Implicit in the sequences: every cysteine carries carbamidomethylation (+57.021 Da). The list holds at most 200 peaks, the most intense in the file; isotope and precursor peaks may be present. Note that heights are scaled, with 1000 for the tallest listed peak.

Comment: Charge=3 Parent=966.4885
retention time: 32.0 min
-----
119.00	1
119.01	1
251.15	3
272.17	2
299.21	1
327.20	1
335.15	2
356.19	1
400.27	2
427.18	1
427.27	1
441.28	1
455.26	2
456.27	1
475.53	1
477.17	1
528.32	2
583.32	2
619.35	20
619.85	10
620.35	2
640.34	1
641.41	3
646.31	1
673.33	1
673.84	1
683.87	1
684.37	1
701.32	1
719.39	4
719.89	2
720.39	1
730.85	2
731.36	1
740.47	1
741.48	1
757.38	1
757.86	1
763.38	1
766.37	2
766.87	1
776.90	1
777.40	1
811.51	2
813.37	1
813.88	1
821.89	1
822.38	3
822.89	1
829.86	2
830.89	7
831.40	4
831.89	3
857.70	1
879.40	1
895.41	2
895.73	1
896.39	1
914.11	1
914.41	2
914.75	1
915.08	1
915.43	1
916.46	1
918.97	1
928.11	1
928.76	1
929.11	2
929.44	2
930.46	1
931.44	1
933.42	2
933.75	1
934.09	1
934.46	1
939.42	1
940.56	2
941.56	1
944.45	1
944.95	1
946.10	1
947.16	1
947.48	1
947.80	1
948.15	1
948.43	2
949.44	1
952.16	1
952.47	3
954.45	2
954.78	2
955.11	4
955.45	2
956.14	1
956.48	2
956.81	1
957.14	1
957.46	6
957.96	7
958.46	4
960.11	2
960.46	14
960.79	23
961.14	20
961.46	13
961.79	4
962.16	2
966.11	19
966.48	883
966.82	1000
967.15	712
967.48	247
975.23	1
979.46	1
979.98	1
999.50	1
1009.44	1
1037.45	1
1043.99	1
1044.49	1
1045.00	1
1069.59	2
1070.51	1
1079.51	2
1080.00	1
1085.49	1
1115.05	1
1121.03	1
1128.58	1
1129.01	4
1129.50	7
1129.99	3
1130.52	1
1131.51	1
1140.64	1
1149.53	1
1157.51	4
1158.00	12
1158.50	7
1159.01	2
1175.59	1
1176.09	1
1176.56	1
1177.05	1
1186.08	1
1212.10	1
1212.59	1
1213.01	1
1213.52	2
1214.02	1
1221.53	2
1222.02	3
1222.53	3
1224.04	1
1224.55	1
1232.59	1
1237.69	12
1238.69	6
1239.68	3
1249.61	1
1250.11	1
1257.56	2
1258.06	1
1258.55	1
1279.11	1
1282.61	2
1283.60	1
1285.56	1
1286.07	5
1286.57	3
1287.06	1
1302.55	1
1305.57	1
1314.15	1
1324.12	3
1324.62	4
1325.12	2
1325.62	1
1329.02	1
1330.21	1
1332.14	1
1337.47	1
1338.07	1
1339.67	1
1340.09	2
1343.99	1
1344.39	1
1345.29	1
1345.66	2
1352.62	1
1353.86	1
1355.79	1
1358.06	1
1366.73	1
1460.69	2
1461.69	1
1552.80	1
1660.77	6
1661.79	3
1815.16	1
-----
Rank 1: SSSSSLLRNENGIDAEPAEEAVIQKPR
Probability correct: 0.99
Next best: none
Modified residues: none | Mass error: -3.1 ppm | Residues whose order the peaks leave open: S1-E10, P26-R27
Fragment matches: y2 (272.17), y3 (400.27), internal-EPAE (427.18), y4 (528.32), y11^2 (619.35), y11^2+i (619.85), y11^2+2i (620.35), y5 (641.41), b13^2 (673.33), y12^2 (683.87), y12^2+i (684.37), y13^2 (719.39), y13^2+i (719.89), y13^2+2i (720.39), b14^2 (730.85), b14^2+i (731.36), y6 (740.47), b15-H2O^2 (757.38), b15-NH3^2 (757.86), b15^2 (766.37), b15^2+i (766.87), y14^2 (776.90), y14^2+i (777.40), y7 (811.51), b16-H2O^2 (821.89), b16-NH3^2 (822.38), b16-NH3^2+i (822.89), b16^2 (830.89), b16^2+i (831.40), b16^2+2i (831.89), b17^2 (879.40), y17^2 (918.97), y8 (940.56), b19^2 (979.46), b19^2+i (979.98), b20^2 (1043.99), b10-NH3 (1044.49), y9 (1069.59), b21-H2O^2 (1070.51), b21^2 (1079.51), b21^2+i (1080.00), y10 (1140.64), b11 (1175.59), b23-H2O^2 (1176.56), b12 (1232.59), y11 (1237.69), y11+i (1238.69), b24^2 (1249.61), b24^2+i (1250.11), b13 (1345.66), y12 (1366.73), b14 (1460.69), b14+i (1461.69), y14 (1552.80), b16 (1660.77)

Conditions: Recorded for this sample: run type: standard. Method used for fragmentation: HCD. Material: synthetic peptides.